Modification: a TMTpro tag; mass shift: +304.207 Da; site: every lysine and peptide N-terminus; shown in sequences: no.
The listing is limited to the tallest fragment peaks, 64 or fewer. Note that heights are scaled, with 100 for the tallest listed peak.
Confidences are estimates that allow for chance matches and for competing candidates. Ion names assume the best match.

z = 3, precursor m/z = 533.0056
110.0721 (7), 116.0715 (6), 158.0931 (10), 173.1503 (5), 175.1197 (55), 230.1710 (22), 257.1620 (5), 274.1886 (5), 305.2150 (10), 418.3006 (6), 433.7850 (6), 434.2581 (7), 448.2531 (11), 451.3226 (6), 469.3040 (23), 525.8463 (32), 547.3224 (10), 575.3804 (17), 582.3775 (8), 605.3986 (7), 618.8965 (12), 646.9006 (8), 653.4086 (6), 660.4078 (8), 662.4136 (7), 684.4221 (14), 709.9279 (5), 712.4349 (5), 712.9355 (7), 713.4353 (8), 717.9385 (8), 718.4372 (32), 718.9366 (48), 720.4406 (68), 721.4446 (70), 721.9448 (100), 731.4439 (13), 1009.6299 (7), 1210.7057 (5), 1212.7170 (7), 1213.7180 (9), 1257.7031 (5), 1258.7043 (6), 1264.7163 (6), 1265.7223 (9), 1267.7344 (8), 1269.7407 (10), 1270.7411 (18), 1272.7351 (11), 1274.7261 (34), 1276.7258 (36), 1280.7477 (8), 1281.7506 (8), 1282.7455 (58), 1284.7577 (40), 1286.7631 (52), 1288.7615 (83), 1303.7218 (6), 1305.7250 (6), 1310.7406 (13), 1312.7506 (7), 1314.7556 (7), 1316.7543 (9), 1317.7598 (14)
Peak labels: 175.1197 y1, 274.1886 y2, 448.2531 y4, 547.3224 y5, 660.4078 y6, 731.4439 y7, 582.3775 y8^2+, 434.2581 b1, 433.7850 b2^2+, 469.3040 b3^2+, 525.8463 b4^2+, 575.3804 b5^2+, 618.8965 b6^2+, 662.4136 b7^2+, 158.0931 y1-17, 257.1620 y2-17, 713.4353 y7-18, 653.4086 b7-18^2+, 305.2150 whole tag
Peptide candidates:
  EKALVSSVR - 0.99
Monoisotopic mass: 1595.9856 Da; Mass error: +5.9 ppm; Explained intensity: 22%; Backbone bonds with an ion: 8 of 8; Protein: Albumin (Alb, P07724); Position in protein: 211-219; Organism: Mus musculus; Precursor neutral mass: 1595.995 Da; Residues whose order the peaks leave open: none

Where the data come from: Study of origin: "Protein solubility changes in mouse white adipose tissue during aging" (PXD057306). The biological source of the sample is Mus musculus. The study examines how protein solubility (the insoluble proteome) changes in mouse white adipose tissue with aging. Soluble and insoluble tissue fractions were labeled with 18-plex TMT, pooled into one mix, and analyzed as a series of basic pH reverse phase fractions. Recorded for this sample: run type: fraction series; material: white adipose tissue; fraction: basic pH reverse phase fraction 34. Digestion was done with trypsin. Precursors were fragmented using HCD; instrument: Q Exactive HF.